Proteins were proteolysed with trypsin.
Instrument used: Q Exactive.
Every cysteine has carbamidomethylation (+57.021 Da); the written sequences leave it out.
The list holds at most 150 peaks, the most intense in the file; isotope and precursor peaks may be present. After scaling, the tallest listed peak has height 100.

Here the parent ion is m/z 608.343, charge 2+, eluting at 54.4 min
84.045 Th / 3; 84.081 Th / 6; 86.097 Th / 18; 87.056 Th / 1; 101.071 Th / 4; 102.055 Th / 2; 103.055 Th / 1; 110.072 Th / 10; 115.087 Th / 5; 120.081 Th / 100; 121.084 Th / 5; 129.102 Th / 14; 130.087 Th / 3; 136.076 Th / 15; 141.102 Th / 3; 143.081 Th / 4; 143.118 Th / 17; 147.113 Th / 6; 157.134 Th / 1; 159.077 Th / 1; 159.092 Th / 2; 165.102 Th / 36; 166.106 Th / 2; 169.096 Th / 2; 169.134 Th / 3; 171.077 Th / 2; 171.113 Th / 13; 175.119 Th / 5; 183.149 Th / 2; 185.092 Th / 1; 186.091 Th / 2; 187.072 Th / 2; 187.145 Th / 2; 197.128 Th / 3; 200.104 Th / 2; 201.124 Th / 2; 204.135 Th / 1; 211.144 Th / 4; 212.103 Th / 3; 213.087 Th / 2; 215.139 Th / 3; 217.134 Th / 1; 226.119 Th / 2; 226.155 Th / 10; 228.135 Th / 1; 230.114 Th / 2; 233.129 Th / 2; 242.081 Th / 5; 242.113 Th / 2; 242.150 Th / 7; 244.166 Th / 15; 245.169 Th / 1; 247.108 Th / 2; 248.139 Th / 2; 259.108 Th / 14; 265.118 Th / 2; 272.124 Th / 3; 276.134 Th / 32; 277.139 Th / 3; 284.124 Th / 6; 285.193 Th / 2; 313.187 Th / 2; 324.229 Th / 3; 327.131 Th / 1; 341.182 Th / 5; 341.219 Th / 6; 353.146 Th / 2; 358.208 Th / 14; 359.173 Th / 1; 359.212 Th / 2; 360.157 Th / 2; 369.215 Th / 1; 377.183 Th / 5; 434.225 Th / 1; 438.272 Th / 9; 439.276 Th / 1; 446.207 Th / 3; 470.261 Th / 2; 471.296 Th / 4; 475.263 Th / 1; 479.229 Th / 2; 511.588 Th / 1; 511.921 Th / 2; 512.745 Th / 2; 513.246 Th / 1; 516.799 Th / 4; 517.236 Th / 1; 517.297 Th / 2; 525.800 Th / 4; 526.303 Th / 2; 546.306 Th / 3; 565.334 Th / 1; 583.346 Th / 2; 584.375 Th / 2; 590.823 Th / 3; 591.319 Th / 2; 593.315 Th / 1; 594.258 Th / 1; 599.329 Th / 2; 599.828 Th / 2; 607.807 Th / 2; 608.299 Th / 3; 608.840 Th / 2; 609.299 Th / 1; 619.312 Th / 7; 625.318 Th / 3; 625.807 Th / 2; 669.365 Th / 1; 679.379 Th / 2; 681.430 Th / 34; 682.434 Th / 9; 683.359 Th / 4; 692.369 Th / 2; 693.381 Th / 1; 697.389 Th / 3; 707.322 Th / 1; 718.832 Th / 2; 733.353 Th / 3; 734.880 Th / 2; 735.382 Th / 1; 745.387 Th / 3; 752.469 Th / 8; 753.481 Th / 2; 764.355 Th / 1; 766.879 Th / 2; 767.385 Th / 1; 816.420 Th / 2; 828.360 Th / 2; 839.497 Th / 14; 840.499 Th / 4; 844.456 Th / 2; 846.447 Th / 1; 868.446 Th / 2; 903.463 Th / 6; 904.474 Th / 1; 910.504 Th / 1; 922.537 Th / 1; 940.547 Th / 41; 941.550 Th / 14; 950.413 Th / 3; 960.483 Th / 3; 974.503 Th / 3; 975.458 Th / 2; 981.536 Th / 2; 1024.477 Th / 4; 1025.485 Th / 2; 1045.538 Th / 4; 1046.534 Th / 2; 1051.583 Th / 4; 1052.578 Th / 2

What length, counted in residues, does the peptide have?
Residue count: 11.

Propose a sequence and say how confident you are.
- FQTSAPLINPK | 90%

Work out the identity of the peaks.
84.045 [immonium Q-NH3] | 84.081 [immonium K-NH3] | 86.097 [immonium L/I] | 87.056 [immonium N] | 101.071 [immonium Q] | 120.081 [immonium F] | 121.084 [immonium F 13C] | 129.102 [y1-H2O] | 130.087 [y1-NH3] | 141.102 [int. AP-CO] | 147.113 [y1] | 159.077 [int. SA] | 169.096 [int. AP] | 183.149 [int. PL-CO] | 211.144 [int. PL] | 212.103 [int. NP] | 226.155 [y2-H2O] | 228.135 [int. IN] | 230.114 [int. QT] | 244.166 [y2] | 245.169 [y2 13C] | 248.139 [a2] | 259.108 [b2-NH3] | 276.134 [b2] | 277.139 [b2 13C] | 324.229 [int. PLI] | 341.182 [y3-NH3] | 341.219 [y6^2+] | 358.208 [y3] | 359.173 [b3-H2O] | 359.212 [y3 13C] | 360.157 [b3-NH3] | 369.215 [int. SAPL] | 377.183 [b3] | 438.272 [int. PLIN] | 439.276 [int. PLIN 13C] | 446.207 [b4-H2O] | 471.296 [y4] | 517.236 [b5-H2O] | 525.800 [y10-H2O^2+] | 526.303 [y10-H2O^2+ 13C] | 584.375 [y5] | 599.329 [p-H2O^2+] | 599.828 [p-H2O^2+ 13C] | 681.430 [y6] | 682.434 [y6 13C] | 745.387 [b7] | 752.469 [y7] | 839.497 [y8] | 840.499 [y8 13C] | 922.537 [y9-H2O] | 940.547 [y9] | 941.550 [y9 13C] | 1051.583 [y10-NH3] | 1052.578 [y10-NH3 13C]
Another precursor seems to contribute: AVAAGLNPM(+15.99)DLK, charge 2, m/z 608.32; its peaks: 171.113 [b2] | 242.150 [b3] | 313.187 [b4] | 619.312 [y5] | 733.353 [y6] | 903.463 [y8] | 974.503 [y9] | 1045.538 [y10]